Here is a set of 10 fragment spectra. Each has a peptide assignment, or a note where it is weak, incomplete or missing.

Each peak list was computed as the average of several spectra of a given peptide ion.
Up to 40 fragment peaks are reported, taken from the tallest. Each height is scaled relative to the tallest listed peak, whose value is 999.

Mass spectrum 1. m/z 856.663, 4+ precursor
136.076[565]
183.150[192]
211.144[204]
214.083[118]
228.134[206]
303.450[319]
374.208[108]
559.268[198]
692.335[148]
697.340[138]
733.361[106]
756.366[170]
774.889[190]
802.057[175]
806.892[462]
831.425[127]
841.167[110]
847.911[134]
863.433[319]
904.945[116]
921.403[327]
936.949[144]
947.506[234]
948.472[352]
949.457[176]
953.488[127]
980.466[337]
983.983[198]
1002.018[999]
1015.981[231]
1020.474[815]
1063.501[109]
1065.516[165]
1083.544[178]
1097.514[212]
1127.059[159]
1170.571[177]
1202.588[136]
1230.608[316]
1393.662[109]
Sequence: SENAYRAEVPLYASM[+15.9949]LTQAM[+15.9949]DYDRILAGSR (confidence 0.90)
Formula: C146H231N41O50S2
Intensity explained: 69%
Stretches of unproven order: S1-E8, A19-R30
Matched peaks: {"692.34": "y12++", "756.37": "y13++ +Q", "806.89": "y14++ +T", "863.43": "y15++ +L", "936.95": "y16++ +M[+15.9949]", "980.47": "y17++ +S", "1015.98": "y18++ +A", "1097.51": "y19++ +Y", "1202.59": "y21++ +PL", "802.06": "y21+++", "921.40": "b8", "1020.47": "b9 +V", "559.27": "b10++ +P", "1230.61": "b11 +L", "1393.66": "b12 +Y", "697.34": "b12++", "774.89": "y14-CH4SO++", "831.43": "y15-CH4SO++", "904.95": "y16-CH4SO++", "948.47": "y17-CH4SO++", "983.98": "y18-CH4SO++", "1065.52": "y19-CH4SO++", "1170.57": "y21-CH4SO++", "183.15": "int(PL-CO)", "211.14": "int(PL)", "374.21": "int(PLY)", "136.08": "Y immonium"}

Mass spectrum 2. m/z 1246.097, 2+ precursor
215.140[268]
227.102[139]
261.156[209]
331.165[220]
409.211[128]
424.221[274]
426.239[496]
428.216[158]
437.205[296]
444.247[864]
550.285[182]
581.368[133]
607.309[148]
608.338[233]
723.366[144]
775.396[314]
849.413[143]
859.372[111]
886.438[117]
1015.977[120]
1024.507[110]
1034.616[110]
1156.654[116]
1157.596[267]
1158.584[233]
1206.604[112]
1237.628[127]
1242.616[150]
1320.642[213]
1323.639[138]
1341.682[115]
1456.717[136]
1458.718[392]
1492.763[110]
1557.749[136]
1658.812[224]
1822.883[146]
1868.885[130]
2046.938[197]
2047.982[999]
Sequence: SDKLPEYTTDVN[+0.9840]QLYDALYNK (confidence 0.99)
Formula: C111H167N25O40
Intensity explained: 56%
Stretches of unproven order: S1-K3, P5-Y7, N12-L14, A17-L18, N20-K21
Matched peaks: {"261.16": "y2 +NK", "424.22": "y3 +Y", "608.34": "y5 +AL", "723.37": "y6 +D", "886.44": "y7 +Y", "1242.62": "y10 +N[+0.9840]QL", "1341.68": "y11 +V", "1456.72": "y12 +D", "1557.75": "y13 +T", "1658.81": "y14 +T", "2047.98": "y17 +PEY", "1024.51": "y17++", "331.17": "b3 +SDK", "444.25": "b4 +L", "1323.64": "y11-H2O", "1015.98": "y17-NH3++", "426.24": "b4-H2O", "1237.63": "parent-NH3++", "227.10": "int(PE)"}

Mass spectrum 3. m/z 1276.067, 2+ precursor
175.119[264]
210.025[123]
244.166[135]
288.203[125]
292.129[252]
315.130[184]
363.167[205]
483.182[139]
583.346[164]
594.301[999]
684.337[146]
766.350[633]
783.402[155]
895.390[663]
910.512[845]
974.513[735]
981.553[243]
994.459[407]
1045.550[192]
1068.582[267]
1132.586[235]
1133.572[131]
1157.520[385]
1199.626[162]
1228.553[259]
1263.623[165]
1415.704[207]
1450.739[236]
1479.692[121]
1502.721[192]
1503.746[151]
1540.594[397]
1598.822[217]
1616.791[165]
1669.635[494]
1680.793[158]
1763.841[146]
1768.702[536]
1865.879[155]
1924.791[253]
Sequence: SFGAMQTFN[+0.9840]SSEMSAPQM[+15.9949]QSVLR (confidence 0.85) or anything else (confidence 0.15)
Formula: C106H167N29O38S3
Intensity explained: 40%
Protein match: Galactitol 1-phosphate 5-dehydrogenase (gatD, P0A9S3)
Protein positions: 203-225
Stretches of unproven order: S1-G3, M5-S10, S11-E12, P16-V21
Matched peaks: {"175.12": "y1 +R", "288.20": "y2 +L", "974.51": "y8", "1045.55": "y9 +A", "1132.59": "y10 +S", "1263.62": "y11 +M", "1479.69": "y13 +SE", "292.13": "b3 +SFG", "363.17": "b4 +A", "910.51": "y8-CH4SO", "981.55": "y9-CH4SO", "1068.58": "y10-CH4SO", "1199.63": "y11-CH4SO", "1415.70": "y13-CH4SO", "1502.72": "y14-CH4SO", "1865.88": "y17-CH4SO", "1133.57": "y10 isotope", "1503.75": "y14-CH4SO isotope"}

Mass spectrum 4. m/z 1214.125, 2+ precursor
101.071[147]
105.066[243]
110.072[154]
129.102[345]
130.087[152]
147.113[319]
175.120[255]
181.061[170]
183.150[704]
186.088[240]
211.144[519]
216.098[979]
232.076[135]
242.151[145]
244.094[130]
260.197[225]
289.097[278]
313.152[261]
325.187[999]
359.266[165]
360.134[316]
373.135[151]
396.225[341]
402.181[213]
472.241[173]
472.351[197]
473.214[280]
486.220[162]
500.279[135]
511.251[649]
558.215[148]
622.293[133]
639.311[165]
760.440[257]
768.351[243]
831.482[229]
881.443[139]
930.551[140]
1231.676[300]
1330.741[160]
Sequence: SQPLN[+0.9840]ADQELVSDVVAC[+57.0215]QLVIK (confidence 0.99)
Formula: C104H175N27O37S
Intensity explained: 45%
Protein match: Uncharacterized protein YecJ (yecJ, P0AD10)
Protein positions: 2-23
Stretches of unproven order: S1-Q2, L4-L10, S12-V14, C17-Q18
Matched peaks: {"147.11": "y1 +K", "260.20": "y2 +I", "359.27": "y3 +V", "472.35": "y4 +L", "760.44": "y6 +C[+57.0215]Q", "831.48": "y7 +A", "930.55": "y8 +V", "1231.68": "y11 +SDV", "1330.74": "y12 +V", "216.10": "b2 +SQ", "313.15": "b3 +P", "129.10": "y1-H2O", "130.09": "y1-NH3", "360.13": "int(AC[+57.0215]Q)", "373.14": "int(DQE)", "402.18": "int(C[+57.0215]QL)", "473.21": "int(AC[+57.0215]QL)", "486.22": "int(DQEL)", "101.07": "Q immonium"}

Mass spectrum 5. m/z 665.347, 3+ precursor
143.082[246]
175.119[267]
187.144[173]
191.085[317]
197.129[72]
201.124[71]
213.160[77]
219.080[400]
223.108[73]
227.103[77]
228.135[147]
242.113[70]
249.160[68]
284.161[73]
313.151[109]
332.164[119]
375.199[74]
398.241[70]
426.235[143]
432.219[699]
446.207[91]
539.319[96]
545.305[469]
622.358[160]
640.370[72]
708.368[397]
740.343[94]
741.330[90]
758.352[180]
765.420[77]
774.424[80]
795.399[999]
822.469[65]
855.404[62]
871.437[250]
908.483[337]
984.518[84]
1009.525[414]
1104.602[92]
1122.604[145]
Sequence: SMLN[+0.9840]PGSALLTLSYLGAER (confidence 0.99)
Formula: C87H144N22O29S
Intensity explained: 72%
Protein match: Enoyl-[acyl-carrier-protein] reductase [NADH] FabI (fabI, P0AEK4)
Protein positions: 133-151
Stretches of unproven order: S1-M2, P5-L9, A17-E18
Matched peaks: {"175.12": "y1 +R", "375.20": "y3 +AE", "432.22": "y4 +G", "545.31": "y5 +L", "708.37": "y6 +Y", "795.40": "y7 +S", "908.48": "y8 +L", "1009.53": "y9 +T", "1122.60": "y10 +L", "774.42": "y15++", "219.08": "b2 +SM", "332.16": "b3 +L", "1104.60": "y10-H2O", "765.42": "y15-H2O++", "741.33": "b8-H2O", "191.09": "a2", "201.12": "int(LS)", "242.11": "int(PGS)", "313.15": "int(PGSA)", "426.24": "int(PGSAL)", "539.32": "int(PGSALL)"}

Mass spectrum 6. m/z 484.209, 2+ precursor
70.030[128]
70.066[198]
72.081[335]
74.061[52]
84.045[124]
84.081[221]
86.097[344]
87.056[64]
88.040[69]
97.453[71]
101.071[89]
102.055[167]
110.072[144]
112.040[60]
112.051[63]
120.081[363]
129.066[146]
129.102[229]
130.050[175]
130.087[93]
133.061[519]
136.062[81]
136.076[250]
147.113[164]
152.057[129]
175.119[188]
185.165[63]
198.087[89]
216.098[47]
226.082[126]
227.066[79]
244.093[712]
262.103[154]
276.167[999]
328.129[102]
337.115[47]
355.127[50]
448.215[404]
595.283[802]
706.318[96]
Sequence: [+42.0106]-SN[+0.9840]QFGDTR (confidence 0.95)
Formula: C39H58N12O17
Intensity explained: 54%
Protein match: Protein ElaB (elaB, P0AEH5)
Protein positions: 2-9
Stretches of unproven order: N2-Q3, G5-D6
Matched peaks: {"175.12": "y1 +R", "276.17": "y2 +T", "448.22": "y4 +GD", "595.28": "y5 +F", "130.05": "b1 +[+42.0106]-S", "216.10": "y4-NH3++", "706.32": "y6-NH3", "227.07": "b2-H2O", "355.13": "b3-H2O", "102.06": "a1", "244.09": "int(N[+0.9840]Q)", "74.06": "T immonium", "84.05": "Q-NH3 immonium", "88.04": "D immonium", "101.07": "Q immonium", "120.08": "F immonium"}

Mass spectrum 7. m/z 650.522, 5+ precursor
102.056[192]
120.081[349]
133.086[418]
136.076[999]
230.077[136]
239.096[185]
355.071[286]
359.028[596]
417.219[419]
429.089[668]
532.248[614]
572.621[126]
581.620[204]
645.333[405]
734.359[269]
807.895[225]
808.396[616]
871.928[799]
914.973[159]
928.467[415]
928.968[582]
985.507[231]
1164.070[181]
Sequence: RFPLHEMRDDVAFQIIN[+0.9840]DELYLDGNAR (confidence 0.90)
Formula: C143H218N40O45S
Intensity explained: 67%
Stretches of unproven order: R1-A12, I16-L20, G24-R27
Matched peaks: {"417.22": "y4", "532.25": "y5 +D", "645.33": "y6 +L", "808.40": "y7 +Y", "734.36": "b12++", "807.90": "b13++ +F", "871.93": "b14++ +Q", "581.62": "b14+++", "928.47": "b15++ +I", "102.06": "E immonium", "120.08": "F immonium", "136.08": "Y immonium", "928.97": "b15++ isotope"}

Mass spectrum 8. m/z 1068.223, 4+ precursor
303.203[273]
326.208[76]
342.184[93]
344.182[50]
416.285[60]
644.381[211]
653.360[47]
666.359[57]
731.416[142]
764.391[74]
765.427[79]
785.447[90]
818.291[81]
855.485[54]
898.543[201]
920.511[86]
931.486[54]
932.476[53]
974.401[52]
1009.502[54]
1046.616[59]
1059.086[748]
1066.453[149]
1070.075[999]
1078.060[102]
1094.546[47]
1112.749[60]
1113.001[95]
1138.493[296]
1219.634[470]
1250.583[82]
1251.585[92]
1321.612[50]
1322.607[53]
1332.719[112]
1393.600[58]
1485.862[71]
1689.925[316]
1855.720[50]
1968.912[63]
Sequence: SIDTSSLQYENDDLM[+15.9949]RPDFNNDDYAIAC[+57.0215]C[+57.0215]VSPMIVGK (confidence 0.60) or anything else (confidence 0.40)
Matched peaks: {"303.20": "y3 +VGK", "416.29": "y4 +I", "644.38": "y6 +PM", "731.42": "y7 +S", "1968.91": "y34-H2O++"}

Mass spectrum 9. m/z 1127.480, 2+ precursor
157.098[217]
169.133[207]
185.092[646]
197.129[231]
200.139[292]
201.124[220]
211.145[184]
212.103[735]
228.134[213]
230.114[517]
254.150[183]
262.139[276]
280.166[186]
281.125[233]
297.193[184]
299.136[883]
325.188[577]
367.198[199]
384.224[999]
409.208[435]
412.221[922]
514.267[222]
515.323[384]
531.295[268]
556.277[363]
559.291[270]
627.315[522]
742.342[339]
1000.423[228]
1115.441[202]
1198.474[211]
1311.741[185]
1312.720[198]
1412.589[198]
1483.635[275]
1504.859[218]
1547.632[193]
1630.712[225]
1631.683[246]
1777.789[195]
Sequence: SPN[+0.9840]IFFADVM[+15.9949]DEEDAFFDK (confidence 0.98)
Formula: C102H140N20O36S
Intensity explained: 31%
Protein match: Aldehyde dehydrogenase B (aldB, P37685)
Protein positions: 273-291
Stretches of unproven order: S1-P2, N3-F6, A7-M10, D18-K19
Matched peaks: {"262.14": "y2 +DK", "409.21": "y3 +F", "556.28": "y4 +F", "627.32": "y5 +A", "742.34": "y6 +D", "1000.42": "y8 +EE", "1115.44": "y9 +D", "1547.63": "y13", "185.09": "b2 +SP", "1412.59": "y12-CH4SO", "1483.64": "y13-CH4SO", "1630.71": "y14-CH4SO", "157.10": "a2"}

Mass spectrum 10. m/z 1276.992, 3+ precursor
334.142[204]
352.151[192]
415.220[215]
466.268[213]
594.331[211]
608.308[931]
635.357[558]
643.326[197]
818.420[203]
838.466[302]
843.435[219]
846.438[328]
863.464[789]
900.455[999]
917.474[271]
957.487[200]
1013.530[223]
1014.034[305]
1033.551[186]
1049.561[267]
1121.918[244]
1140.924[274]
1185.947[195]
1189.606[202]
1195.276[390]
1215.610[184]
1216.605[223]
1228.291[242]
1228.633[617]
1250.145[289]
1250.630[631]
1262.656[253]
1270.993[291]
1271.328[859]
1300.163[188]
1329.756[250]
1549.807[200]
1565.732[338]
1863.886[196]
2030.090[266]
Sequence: RRTEITANSADIN[+0.9840]LEDLITQEDVVVTLSHQGYVK (confidence 0.90)
Formula: C164H270N46O59
Intensity explained: 40%
Protein match: DNA gyrase subunit A (gyrA, P0AES4)
Protein positions: 517-550
Stretches of unproven order: R1-D11, I12-E15, D16-L17, T19-D22, V24-L27, G31-K34
Matched peaks: {"466.27": "y4", "594.33": "y5 +Q", "818.42": "y7 +SH", "1329.76": "y12", "1215.61": "b11", "608.31": "b11++", "843.44": "b15++", "957.49": "b17++ +DL", "1014.03": "b18++ +I", "1250.63": "b22++", "1300.16": "b23++ +V", "1549.81": "b28++", "1270.99": "parent-H2O+++", "1271.33": "parent-NH3+++", "415.22": "int(EITA)", "1216.61": "b11 isotope"}

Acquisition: Source organism: Escherichia coli. Method used for fragmentation: HCD.